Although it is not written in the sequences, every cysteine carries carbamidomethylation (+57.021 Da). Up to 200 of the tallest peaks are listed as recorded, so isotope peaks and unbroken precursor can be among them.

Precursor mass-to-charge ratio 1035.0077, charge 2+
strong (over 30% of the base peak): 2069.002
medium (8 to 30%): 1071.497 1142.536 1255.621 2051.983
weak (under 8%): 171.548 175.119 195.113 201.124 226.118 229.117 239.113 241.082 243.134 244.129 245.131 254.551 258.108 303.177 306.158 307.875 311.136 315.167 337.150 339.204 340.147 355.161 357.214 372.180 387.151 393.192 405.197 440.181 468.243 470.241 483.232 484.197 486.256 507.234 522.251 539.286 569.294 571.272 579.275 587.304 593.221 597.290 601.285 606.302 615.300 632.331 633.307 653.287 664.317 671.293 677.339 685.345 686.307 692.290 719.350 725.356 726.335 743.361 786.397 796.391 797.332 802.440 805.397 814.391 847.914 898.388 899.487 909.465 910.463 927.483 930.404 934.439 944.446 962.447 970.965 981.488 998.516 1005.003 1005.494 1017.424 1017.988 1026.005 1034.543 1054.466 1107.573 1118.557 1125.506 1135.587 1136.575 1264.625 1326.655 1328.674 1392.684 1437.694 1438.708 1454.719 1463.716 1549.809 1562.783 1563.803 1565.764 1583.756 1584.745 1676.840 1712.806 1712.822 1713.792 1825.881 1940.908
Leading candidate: KDLEEQALAHEQAVNSMR
Confidence: 99%
PTMs: none
Calculated monoisotopic mass: 2068.0008 Da
Matched intensity: 85%
Backbone bonds with an ion: 17 of 17
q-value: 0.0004
Organism: Nematostella vectensis
Measured neutral mass: 2068.001 Da
Fragment matches:
175.119  y1
201.124  int. DL-28
226.118  b2-18
229.117  int. DL
243.134  int. LE
244.129  b2
245.131  b2 isotope
258.108  int. EQ
306.158  y2
339.204  b3-18
357.214  b3
372.180  int. LEE
387.151  int. EEQ
393.192  y3
468.243  b4-18
486.256  b4
507.234  y4
587.304  a5
597.290  b5-18
606.302  y5
615.300  b5
677.339  y6
719.350  y13-17^2
725.356  b6-18
726.335  b6-17
743.361  b6
786.397  a7
796.391  b7-18
805.397  y7
814.391  b7
899.487  a8
909.465  b8-18
910.463  b8-17
927.483  b8
934.439  y8
962.447  y17-17^2
970.965  y17^2
981.488  b9-17
998.516  b9
1026.005  prec-18^2
1054.466  y9-17
1071.497  y9
1107.573  a10
1118.557  b10-17
1125.506  y10-17
1135.587  b10
1142.536  y10
1255.621  y11
1264.625  b11
1326.655  y12
1392.684  b12
1437.694  y13-17
1438.708  y13-17 isotope
1454.719  y13
1463.716  b13
1562.783  b14
1565.764  y14-18
1583.756  y14
1676.840  b15
1712.806  y15
1825.881  y16
1940.908  y17
2069.002  prec

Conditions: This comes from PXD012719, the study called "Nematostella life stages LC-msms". Source species: Nematostella vectensis. Protease for the digest: trypsin. MS instrument: Q Exactive. Charge deconvolution was applied to those fragments whose charge was readable.